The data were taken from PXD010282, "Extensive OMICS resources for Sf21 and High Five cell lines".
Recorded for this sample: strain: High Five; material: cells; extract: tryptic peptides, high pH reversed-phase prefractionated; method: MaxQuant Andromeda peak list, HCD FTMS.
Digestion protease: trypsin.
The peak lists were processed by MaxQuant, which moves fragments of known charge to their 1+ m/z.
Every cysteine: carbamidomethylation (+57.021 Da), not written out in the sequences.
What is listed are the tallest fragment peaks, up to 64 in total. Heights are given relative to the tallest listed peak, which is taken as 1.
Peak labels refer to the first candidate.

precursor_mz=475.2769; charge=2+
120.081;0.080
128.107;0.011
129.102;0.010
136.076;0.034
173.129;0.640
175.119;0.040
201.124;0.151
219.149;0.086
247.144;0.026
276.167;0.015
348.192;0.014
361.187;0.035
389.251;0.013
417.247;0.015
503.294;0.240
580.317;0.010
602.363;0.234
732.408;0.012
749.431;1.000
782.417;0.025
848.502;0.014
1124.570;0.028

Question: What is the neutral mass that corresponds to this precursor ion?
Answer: The neutral mass is 948.539 Da, from (m/z − 1.00728) × 2.

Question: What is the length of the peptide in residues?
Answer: 8 residues in total.

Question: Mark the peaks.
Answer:
- y1, 175.119
- y2, 276.167
- y3, 389.251
- y4, 503.294
- y5, 602.363
- y6, 749.431
- y7, 848.502
- b2, 201.124
- b3, 348.192
- y6-17, 732.408
- a2, 173.129
- int(VF-28), 219.149
- int(VF), 247.144
- int(FVN), 361.187
- imm(F), 120.081

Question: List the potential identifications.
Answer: TVFVNLTR (0.99)